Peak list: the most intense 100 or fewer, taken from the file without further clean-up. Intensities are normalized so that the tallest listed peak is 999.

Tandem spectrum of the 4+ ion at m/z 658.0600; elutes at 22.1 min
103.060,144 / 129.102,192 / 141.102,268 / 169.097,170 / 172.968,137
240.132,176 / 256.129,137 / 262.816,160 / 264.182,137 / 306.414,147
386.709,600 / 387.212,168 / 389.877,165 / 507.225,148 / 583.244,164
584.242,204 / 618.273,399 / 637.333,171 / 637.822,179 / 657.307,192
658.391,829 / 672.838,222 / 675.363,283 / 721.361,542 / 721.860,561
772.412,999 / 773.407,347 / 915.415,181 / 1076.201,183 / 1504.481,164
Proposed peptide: KSEDGTPAEDGTPAATGGSQPPSMGRK
Estimated probability: 60%
Alternatives: other (40%)
Neutral mass: 2628.211 Da
Peak annotations:
ion	m/z
y6	675.36
y7	772.41
y7++	386.71
y14++	672.84
y15++	721.36
b6	618.27
b9	915.42
y1-H2O	129.10
internal PA-CO	141.10
internal PA	169.10
internal PAA	240.13
internal GTP	256.13
y7++ isotope	387.21
y15++ isotope	721.86

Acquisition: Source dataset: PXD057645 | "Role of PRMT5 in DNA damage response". Organism of origin: Homo sapiens. Sample details: treatment: untreated. Protease used: trypsin. Instrument used: Orbitrap Exploris 240. Fragmentation used: HCD.